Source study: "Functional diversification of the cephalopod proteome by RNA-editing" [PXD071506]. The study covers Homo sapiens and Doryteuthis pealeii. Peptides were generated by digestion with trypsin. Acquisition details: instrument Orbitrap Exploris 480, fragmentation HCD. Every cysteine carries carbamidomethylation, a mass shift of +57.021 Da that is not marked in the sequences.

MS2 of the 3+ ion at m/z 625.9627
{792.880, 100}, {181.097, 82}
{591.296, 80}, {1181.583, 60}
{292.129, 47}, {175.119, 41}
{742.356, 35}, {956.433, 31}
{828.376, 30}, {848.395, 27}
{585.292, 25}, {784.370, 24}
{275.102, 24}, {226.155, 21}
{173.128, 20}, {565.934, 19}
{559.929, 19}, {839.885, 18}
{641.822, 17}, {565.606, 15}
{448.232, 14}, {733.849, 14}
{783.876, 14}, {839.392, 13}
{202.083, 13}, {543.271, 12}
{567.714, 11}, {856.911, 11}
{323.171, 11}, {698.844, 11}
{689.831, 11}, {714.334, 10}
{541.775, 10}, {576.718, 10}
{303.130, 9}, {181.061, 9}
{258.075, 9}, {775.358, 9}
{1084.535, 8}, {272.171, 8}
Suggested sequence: YQTSNTPKQNEHCLR (confidence 99%)
Monoisotopic mass: 1874.8693 Da
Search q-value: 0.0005
Residues the ladder does not order: C13-L14
Annotated peaks: {"175.119": "y1", "202.083": "internal-SN", "226.155": "internal-PK", "275.102": "b2-NH3", "292.129": "b2", "303.130": "internal-TSN", "448.232": "y3", "585.292": "y4", "591.296": "y9++", "641.822": "y10++", "689.831": "y11-H2O++", "698.844": "y11++", "714.334": "y5", "733.849": "y12-NH3++", "742.356": "y12++", "783.876": "y13-H2O++", "784.370": "y13-NH3++", "792.880": "y13++", "828.376": "y6", "848.395": "y14-NH3++", "856.911": "y14++", "956.433": "y7", "1084.535": "y8", "1181.583": "y9"}